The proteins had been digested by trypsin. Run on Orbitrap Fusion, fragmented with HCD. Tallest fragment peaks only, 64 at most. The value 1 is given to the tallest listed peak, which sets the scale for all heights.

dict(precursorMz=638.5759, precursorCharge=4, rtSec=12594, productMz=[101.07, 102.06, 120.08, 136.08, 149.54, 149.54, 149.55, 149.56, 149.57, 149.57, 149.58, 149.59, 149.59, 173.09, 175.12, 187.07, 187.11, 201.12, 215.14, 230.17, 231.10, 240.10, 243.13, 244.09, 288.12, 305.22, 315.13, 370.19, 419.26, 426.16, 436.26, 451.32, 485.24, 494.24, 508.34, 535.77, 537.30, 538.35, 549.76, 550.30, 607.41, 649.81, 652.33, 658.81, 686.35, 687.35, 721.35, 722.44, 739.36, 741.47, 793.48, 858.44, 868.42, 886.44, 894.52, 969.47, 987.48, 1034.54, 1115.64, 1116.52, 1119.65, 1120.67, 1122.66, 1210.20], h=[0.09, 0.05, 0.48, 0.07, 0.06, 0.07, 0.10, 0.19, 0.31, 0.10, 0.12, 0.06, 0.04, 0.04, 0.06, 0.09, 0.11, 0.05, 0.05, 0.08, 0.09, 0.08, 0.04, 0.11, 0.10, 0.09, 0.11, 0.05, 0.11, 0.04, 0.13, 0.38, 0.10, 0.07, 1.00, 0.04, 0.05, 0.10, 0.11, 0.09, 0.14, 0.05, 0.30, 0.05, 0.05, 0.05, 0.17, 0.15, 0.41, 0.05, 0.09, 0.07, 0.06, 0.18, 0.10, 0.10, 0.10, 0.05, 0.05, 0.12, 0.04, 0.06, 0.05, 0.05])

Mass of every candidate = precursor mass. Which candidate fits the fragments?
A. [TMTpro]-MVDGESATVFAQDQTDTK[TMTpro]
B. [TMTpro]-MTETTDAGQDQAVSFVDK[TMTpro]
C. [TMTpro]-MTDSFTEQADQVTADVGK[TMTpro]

Chosen: C ([TMTpro]-MTDSFTEQADQVTADVGK[TMTpro]). b and y ions that find a matching peak: 3 for A, 3 for B and 13 for C.

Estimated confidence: confident, 99%
Matched peaks: 451.32 -> y1 | 508.34 -> y2 | 607.41 -> y3 | 722.44 -> y4 | 793.48 -> y5 | 894.52 -> y6 | 436.26 -> b1 | 537.30 -> b2 | 652.33 -> b3 | 739.36 -> b4 | 886.44 -> b5 | 987.48 -> b6 | 1116.52 -> b7 | 721.35 -> b4-H2O | 868.42 -> b5-H2O | 969.47 -> b6-H2O | 858.44 -> a5 | 173.09 -> internal TA | 187.07 -> internal AD | 201.12 -> internal VT | 231.10 -> internal TE | 244.09 -> internal DQ | 288.12 -> internal TAD | 315.13 -> internal QAD | 101.07 -> Imm-Q | 102.06 -> Imm-E | 120.08 -> Imm-F | 305.22 -> intact tag